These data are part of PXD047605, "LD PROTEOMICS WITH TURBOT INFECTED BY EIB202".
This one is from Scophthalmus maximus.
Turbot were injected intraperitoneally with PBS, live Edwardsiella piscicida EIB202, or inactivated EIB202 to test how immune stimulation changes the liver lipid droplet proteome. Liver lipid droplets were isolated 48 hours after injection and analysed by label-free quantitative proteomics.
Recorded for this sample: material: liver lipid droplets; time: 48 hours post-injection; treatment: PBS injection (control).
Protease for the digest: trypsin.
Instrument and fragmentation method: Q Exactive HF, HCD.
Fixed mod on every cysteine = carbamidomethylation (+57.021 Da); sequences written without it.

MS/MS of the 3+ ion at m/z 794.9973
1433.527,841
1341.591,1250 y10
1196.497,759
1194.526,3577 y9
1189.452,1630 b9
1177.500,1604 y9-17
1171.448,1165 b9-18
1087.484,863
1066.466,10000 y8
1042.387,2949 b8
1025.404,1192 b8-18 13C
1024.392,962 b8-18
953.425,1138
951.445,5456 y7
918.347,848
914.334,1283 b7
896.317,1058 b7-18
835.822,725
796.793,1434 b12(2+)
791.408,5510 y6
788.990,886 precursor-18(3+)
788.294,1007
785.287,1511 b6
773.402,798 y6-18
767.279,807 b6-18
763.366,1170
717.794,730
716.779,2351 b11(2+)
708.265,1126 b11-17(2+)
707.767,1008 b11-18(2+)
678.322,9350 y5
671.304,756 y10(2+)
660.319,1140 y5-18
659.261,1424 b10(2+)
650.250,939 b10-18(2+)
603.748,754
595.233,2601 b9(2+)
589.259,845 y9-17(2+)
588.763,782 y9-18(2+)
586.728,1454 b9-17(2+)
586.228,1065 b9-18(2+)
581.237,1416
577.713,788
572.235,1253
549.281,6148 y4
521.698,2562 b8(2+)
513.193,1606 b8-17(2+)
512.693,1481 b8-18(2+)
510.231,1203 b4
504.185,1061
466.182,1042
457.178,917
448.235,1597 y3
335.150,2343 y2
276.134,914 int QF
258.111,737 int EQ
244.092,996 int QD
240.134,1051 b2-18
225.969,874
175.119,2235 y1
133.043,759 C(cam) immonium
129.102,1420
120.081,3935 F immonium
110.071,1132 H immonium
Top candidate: EKHDCDEQFQDCLETICR 99%
Mods: only the fixed ones
Elemental formula: C95H147N29O37S3
Precursor error: +1.1 ppm
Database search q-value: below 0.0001
Observed mass: 2381.970 Da
Residues the ladder does not order: E1-D4, C5-D6